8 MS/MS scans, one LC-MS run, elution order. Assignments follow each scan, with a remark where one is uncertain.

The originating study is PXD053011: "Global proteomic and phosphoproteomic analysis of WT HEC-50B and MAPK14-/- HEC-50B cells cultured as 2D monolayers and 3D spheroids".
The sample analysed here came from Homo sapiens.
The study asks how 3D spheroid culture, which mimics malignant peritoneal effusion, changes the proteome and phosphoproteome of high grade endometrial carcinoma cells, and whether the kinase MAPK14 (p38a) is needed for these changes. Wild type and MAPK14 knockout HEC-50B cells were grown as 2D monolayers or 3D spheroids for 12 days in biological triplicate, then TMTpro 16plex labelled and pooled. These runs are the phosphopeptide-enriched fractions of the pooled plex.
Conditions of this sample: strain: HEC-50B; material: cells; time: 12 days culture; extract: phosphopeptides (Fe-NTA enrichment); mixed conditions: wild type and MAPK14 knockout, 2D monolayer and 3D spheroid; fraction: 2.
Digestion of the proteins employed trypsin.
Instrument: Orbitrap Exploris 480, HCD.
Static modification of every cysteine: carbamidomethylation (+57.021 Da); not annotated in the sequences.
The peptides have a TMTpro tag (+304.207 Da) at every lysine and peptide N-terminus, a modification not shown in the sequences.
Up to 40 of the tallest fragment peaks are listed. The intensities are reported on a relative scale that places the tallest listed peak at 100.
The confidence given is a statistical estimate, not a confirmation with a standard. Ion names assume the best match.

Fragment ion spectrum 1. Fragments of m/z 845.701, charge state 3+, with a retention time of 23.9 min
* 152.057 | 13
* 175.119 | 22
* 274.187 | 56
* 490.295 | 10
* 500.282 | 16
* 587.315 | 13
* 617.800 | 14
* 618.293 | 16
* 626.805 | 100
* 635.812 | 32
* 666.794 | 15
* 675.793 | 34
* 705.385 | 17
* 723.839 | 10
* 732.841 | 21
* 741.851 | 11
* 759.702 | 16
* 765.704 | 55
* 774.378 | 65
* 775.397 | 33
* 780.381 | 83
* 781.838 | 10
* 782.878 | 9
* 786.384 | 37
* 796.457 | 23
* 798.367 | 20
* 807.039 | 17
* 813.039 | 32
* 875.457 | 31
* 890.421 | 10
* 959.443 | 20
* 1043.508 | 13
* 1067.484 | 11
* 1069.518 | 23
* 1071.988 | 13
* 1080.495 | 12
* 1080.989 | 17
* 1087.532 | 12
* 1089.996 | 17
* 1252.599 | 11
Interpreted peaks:
- y1, 175.119
- y2, 274.187
- b2, 490.295
- y4, 500.282
- y5, 587.315
- y11-H3PO4^2+, 626.805
- y11-H2O^2+, 666.794
- y11^2+, 675.793
- b4, 705.385
- y13-H3PO4^2+, 732.841
- y7, 775.397
- y13^2+, 781.838
- prec-H3PO4^3+, 813.039
- b6-H3PO4, 875.457
- y8, 890.421
- y9-H3PO4, 959.443
- b8-H3PO4, 1087.532
- y11-H3PO4, 1252.599
Top candidate: GQSQTS(+79.97)PDHRS(+79.97)DTSSPEVR
Confidence in the match: 0.90
Alternatives: GQSQT(+79.97)SPDHRS(+79.97)DTSSPEVR (prob. 0.05)
The fragments leave the site open.
Protein's organism: Homo sapiens

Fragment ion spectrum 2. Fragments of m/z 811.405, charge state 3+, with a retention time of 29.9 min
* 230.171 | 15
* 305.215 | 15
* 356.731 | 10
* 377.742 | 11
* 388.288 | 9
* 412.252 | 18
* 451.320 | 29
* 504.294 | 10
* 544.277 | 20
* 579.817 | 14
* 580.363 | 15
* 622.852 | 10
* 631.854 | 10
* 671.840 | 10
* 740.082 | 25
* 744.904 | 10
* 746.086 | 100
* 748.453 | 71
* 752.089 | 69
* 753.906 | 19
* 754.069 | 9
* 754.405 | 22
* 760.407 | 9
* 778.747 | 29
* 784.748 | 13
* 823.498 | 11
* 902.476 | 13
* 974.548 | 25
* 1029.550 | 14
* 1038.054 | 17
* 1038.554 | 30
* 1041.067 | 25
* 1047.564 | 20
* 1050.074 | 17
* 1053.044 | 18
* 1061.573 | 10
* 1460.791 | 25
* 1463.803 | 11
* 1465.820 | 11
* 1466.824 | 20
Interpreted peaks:
- intact tag, 305.215
- b3^2+, 377.742
- b4-H3PO4^2+, 412.252
- y1, 451.320
- b6-H3PO4^2+, 504.294
- b6-H2O^2+, 544.277
- y2, 580.363
- y4, 748.453
- prec-H3PO4^3+, 778.747
- b4-H3PO4, 823.498
- y6, 974.548
- y7, 1061.573
Top candidate: HRRS(+79.97)PSVS(+79.97)SPEPAEK
Confidence in the match: 0.45
Alternatives: HRRS(+79.97)PSVSS(+79.97)PEPAEK (prob. 0.25); HRRS(+79.97)PS(+79.97)VSSPEPAEK (prob. 0.25)
The fragments leave the site open.
Protein's organism: Homo sapiens

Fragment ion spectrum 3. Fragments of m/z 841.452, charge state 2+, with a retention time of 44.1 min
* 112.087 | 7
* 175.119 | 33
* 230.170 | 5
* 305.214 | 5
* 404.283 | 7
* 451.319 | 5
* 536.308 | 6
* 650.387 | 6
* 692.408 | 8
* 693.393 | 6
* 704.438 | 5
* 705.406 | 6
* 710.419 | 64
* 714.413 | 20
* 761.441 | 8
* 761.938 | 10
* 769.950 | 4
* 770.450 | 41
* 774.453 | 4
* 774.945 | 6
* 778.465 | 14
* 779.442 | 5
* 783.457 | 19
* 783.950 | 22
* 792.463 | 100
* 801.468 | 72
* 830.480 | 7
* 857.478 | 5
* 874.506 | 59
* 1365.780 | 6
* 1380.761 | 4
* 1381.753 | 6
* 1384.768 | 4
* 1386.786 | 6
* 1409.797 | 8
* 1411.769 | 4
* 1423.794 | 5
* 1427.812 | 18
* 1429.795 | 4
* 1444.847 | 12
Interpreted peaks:
- imm R-NH3, 112.087
- y1, 175.119
- intact tag, 305.214
- b1, 404.283
- internal PPLLD, 536.308
- y6-H2O, 692.408
- y6-NH3, 693.393
- b4, 704.438
- b11-H3PO4^2+, 705.406
- y6, 710.419
- y7-H3PO4, 779.442
- prec-H3PO4^2+, 792.463
- b6-H3PO4, 874.506
- b11-H3PO4, 1409.797
Top candidate: VSGRTS(+79.97)PPLLDR
Confidence in the match: 0.90
Protein's organism: Homo sapiens

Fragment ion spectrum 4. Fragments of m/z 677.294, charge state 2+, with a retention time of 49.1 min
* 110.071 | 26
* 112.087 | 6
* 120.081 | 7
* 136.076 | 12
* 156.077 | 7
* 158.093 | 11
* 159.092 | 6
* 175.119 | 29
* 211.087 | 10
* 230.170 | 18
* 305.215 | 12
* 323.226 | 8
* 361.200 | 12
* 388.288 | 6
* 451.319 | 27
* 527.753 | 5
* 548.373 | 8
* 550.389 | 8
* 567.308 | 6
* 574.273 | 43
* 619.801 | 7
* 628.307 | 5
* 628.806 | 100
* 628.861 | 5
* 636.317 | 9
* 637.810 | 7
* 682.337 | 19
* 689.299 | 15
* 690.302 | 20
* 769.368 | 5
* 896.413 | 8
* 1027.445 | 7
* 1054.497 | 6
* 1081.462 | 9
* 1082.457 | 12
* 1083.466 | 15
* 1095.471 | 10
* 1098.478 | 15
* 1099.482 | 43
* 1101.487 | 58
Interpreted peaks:
- imm R-NH3, 112.087
- imm F, 120.081
- y1-NH3, 158.093
- imm W, 159.092
- y1, 175.119
- intact tag, 305.215
- y2, 361.200
- b2, 567.308
- y5-H3PO4, 574.273
- prec-H3PO4^2+, 628.307
- b3, 682.337
- y6-H3PO4, 689.299
- b4, 769.368
Top candidate: FDDSGS(+79.97)WR
Confidence in the match: 0.95
Protein's organism: Homo sapiens

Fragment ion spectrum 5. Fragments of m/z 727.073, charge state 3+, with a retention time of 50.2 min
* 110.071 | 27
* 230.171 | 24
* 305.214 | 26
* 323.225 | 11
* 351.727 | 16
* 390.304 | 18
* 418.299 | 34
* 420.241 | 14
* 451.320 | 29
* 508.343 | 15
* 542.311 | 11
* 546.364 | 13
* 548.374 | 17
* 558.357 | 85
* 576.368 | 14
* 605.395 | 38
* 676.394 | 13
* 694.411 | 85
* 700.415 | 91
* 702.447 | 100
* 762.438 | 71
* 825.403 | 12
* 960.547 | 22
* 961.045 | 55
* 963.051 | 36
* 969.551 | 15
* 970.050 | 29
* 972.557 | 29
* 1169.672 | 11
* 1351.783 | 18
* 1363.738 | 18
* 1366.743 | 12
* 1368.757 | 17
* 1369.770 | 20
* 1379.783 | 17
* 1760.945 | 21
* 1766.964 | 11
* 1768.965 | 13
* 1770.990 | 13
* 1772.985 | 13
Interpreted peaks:
- intact tag, 305.214
- y4^2+, 351.727
- a1, 390.304
- b1, 418.299
- y1, 451.320
- y2, 508.343
- b3-H3PO4, 558.357
- y3, 605.395
- prec-H3PO4^3+, 694.411
- y4, 702.447
- y11^2+, 762.438
- y8, 1169.672
- b10-H3PO4, 1379.783
Top candidate: IGT(+79.97)PTRPCPLPPGK
Confidence in the match: 0.95
Protein's organism: Homo sapiens

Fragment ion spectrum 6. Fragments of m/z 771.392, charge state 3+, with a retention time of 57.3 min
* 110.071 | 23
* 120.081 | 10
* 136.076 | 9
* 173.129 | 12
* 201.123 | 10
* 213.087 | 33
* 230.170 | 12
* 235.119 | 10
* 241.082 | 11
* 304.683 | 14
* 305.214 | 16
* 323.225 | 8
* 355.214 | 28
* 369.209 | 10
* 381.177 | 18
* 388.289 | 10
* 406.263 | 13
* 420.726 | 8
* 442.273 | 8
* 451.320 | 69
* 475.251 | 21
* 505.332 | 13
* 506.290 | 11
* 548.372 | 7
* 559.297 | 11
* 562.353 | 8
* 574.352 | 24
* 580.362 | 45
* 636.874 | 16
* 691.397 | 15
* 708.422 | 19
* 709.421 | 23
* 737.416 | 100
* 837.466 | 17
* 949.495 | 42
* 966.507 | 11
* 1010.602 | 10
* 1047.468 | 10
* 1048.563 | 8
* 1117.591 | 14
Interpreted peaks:
- imm Y, 136.076
- internal SL-CO, 173.129
- internal SL, 201.123
- internal PD, 213.087
- intact tag, 305.214
- b1, 406.263
- y1, 451.320
- b2, 505.332
- y2-H2O, 562.353
- b3-H3PO4, 574.352
- y2, 580.362
- y3-NH3, 691.397
- y3, 708.422
- b4-H3PO4, 737.416
- y4, 837.466
- b6-H3PO4, 949.495
- y5, 966.507
- b6, 1047.468
- b7-H3PO4, 1048.563
Top candidate: TVS(+79.97)YPDVSLEEQEK
Confidence in the match: 0.99
Protein's organism: Homo sapiens

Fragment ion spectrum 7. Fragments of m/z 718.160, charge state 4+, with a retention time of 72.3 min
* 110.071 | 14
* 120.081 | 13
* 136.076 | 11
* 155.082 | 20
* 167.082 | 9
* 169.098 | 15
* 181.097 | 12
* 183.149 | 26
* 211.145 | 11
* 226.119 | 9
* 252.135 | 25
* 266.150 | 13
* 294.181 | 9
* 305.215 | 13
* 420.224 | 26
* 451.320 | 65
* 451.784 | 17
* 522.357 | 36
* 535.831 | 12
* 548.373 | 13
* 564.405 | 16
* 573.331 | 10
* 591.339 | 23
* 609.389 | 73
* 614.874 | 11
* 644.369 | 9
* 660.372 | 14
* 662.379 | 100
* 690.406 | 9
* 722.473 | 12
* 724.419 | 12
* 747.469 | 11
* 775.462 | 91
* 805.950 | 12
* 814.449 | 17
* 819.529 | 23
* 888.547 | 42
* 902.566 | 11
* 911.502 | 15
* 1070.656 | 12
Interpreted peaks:
- internal PG, 155.082
- internal PA, 169.098
- internal LP-CO, 183.149
- internal LP, 211.145
- internal PGP, 252.135
- internal PPA, 266.150
- intact tag, 305.215
- internal PGPPA, 420.224
- y1, 451.320
- y6-H3PO4^2+, 451.784
- y2, 522.357
- y8-H3PO4^2+, 535.831
- b4-H2O, 573.331
- b4, 591.339
- y3, 609.389
- b5-H2O, 644.369
- b5, 662.379
- y4, 722.473
- a6, 747.469
- b6, 775.462
- y5, 819.529
- b7, 888.547
- y6-H3PO4, 902.566
- y8-H3PO4, 1070.656
Top candidate: AGGTALLPGPPAPSPLPAT(+79.97)PLSAK
Confidence in the match: 0.90
Protein's organism: Homo sapiens

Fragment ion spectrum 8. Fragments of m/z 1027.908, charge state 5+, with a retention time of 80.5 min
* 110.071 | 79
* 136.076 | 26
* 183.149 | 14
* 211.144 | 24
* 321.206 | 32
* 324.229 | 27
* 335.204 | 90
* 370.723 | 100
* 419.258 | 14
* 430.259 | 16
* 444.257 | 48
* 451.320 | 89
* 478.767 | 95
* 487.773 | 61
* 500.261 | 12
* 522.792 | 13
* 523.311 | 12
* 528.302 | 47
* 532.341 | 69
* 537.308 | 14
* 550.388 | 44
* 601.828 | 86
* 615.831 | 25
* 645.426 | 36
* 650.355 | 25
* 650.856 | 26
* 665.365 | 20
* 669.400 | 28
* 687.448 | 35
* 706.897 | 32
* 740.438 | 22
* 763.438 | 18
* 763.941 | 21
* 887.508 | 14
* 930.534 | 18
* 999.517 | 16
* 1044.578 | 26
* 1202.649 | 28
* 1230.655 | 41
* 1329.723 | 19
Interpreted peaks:
- imm H, 110.071
- imm Y, 136.076
- internal PL-CO, 183.149
- internal PL, 211.144
- internal PLL, 324.229
- b3^2+, 335.204
- b4^2+, 370.723
- b1, 419.258
- b5^2+, 444.257
- y1, 451.320
- b6-H2O^2+, 478.767
- b6^2+, 487.773
- y6^2+, 522.792
- b7-H2O^2+, 528.302
- b2, 532.341
- b7^2+, 537.308
- y2, 550.388
- b8^2+, 601.828
- y7^2+, 615.831
- b9^2+, 650.355
- b9^2+ iso1, 650.856
- y8^2+, 665.365
- b3, 669.400
- y3, 687.448
- b10^2+, 706.897
- b4, 740.438
- b11^2+, 763.438
- b11^2+ iso1, 763.941
- b5, 887.508
- y5, 930.534
- y6, 1044.578
- b8, 1202.649
- y7, 1230.655
- y8, 1329.723
Top candidate: NLHAFSVEPLLIYPTHY(+79.97)TGDDGYVSDTETSVVWNNEHVK
Confidence in the match: 0.15
Alternatives: NLHAFSVEPLLIYPTHYTGDDGY(+79.97)VSDTETSVVWNNEHVK (prob. 0.15); NLHAFSVEPLLIY(+79.97)PTHYTGDDGYVSDTETSVVWNNEHVK (prob. 0.15); NLHAFSVEPLLIYPTHYTGDDGYVS(+79.97)DTETSVVWNNEHVK (prob. 0.10)
The fragments leave the site open.